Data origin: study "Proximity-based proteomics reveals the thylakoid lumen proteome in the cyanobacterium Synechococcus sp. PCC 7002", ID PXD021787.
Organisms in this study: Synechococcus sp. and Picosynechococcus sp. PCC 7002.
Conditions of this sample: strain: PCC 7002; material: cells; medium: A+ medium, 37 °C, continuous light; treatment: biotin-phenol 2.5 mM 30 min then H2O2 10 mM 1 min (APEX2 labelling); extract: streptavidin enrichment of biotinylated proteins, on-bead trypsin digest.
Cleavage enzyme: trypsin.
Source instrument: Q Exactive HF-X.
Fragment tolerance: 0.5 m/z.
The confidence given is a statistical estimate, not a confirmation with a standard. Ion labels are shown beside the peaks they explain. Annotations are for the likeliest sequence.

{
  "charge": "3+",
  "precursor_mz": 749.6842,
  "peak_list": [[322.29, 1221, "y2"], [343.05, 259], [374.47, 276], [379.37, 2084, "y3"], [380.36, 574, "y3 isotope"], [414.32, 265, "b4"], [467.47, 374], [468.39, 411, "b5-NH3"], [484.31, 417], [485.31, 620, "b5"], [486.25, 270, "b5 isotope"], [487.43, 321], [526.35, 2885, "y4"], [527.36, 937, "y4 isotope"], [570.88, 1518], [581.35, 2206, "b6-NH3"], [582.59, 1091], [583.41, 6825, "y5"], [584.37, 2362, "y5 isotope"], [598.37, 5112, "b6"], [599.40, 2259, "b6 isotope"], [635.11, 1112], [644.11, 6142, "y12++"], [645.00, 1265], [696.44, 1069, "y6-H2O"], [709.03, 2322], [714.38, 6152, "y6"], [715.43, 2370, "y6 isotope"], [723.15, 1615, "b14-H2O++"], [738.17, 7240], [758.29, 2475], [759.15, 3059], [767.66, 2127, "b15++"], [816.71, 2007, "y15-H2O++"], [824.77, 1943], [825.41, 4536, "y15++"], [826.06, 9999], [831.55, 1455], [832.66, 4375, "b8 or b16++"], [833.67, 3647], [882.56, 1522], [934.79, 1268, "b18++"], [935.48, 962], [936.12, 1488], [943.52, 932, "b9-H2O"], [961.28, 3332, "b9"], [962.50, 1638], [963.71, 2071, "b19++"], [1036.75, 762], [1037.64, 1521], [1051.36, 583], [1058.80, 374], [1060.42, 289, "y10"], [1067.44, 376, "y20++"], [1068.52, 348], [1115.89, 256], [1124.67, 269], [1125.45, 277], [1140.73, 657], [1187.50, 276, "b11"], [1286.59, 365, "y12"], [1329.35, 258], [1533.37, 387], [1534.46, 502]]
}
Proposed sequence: LNDAALSFEPETSSAMGFGFR, 0.99
Formula: C99H147N25O33S; Cleavages seen: 11 of 20; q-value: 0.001